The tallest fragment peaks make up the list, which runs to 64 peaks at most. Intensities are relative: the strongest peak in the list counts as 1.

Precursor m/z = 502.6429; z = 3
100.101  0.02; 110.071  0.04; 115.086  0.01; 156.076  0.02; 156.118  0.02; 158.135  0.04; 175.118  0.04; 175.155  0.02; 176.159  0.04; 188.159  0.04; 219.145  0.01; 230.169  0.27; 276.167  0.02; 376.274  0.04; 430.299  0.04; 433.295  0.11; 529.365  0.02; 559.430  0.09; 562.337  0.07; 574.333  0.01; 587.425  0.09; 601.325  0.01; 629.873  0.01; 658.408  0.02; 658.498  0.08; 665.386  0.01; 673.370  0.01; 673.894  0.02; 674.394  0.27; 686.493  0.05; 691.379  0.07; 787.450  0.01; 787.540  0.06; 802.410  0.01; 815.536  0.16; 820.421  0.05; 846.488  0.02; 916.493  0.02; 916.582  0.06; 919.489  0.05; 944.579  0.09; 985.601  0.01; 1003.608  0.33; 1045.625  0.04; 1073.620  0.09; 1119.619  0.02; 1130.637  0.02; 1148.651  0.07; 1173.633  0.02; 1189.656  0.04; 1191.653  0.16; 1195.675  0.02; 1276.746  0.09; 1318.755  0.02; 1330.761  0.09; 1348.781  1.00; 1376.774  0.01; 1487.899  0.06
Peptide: [TMT6plex]-K[TMT6plex]VEEEGK[TMT6plex]
Confidence: 99%
Modified residues: a TMT 6/10/11-plex tag on the N-terminus, a TMT 6/10/11-plex tag on K1 and a TMT 6/10/11-plex tag on K7
Calculated mass: 1504.9069 Da
Precursor neutral mass: 1504.907 Da
Peak assignments:
376.274  y1+
433.295  y2+
562.337  y3+
691.379  y4+
820.421  y5+
919.489  y6+
587.425  b1+
686.493  b2+
815.536  b3+
944.579  b4+
1073.620  b5+
1130.637  b6+
673.370  y4-H2O+
802.410  y5-H2O+
559.430  a1+
658.498  a2+
787.540  a3+
916.582  a4+
1045.625  a5+
230.169  tag ion

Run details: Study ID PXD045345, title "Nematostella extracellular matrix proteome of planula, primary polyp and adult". Taxonomy: Nematostella vectensis. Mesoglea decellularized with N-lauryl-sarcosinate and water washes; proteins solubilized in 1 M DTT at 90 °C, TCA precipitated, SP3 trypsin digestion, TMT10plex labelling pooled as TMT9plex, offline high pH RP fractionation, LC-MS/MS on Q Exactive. Sample conditions: material: decellularized mesoglea (extracellular matrix). Proteolysis: trypsin. Spectrometer: Q Exactive.